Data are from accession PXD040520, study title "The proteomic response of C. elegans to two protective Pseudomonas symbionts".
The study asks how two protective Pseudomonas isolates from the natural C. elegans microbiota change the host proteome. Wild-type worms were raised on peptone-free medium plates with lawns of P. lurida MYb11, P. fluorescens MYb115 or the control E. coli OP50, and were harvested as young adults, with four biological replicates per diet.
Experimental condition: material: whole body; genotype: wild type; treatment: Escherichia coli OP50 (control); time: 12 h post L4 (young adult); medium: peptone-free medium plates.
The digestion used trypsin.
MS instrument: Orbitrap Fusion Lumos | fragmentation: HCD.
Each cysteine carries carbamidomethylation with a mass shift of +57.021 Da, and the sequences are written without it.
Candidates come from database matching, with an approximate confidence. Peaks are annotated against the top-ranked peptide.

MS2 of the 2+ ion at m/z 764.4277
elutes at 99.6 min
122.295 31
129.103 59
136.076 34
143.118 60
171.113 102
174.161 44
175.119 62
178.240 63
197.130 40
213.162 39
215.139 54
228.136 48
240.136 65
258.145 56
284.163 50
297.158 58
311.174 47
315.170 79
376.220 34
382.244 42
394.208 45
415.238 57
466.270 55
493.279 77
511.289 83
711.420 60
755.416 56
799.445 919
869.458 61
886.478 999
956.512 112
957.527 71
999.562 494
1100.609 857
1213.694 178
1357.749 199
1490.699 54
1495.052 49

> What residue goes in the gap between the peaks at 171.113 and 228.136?
The distance between the peaks is 57.023, which fits the residue mass of glycine (G), 57.021.

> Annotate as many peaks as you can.
175.119: y1 +R, 799.445: y7, 886.478: y8 +S, 999.562: y9 +L, 1100.609: y10 +T, 1213.694: y11 +L, 1357.749: y13 +GS, 171.113: b2 +AV, 228.136: b3 +G, 315.170: b4 +S, 869.458: y8-NH3, 297.158: b4-H2O, 511.289: b6-H2O, 143.118: a2, 197.130: int. LT-H2O, 215.139: int. LT, 240.136: int. GSL-H2O, 258.145: int. GSL

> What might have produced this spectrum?
AVGSLTLSPINSNVR
How sure: confident, 99%

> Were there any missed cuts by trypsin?
The peptide contains none.

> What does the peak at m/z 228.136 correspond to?
The ion b3 accounts for m/z 228.136: the first 3 residues (AVG), charge 1+.

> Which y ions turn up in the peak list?
y1, y7, y8, y9, y10, y11 and y13.

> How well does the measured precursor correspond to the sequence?
Against the calculated m/z of 764.4281, the error is -0.5 ppm.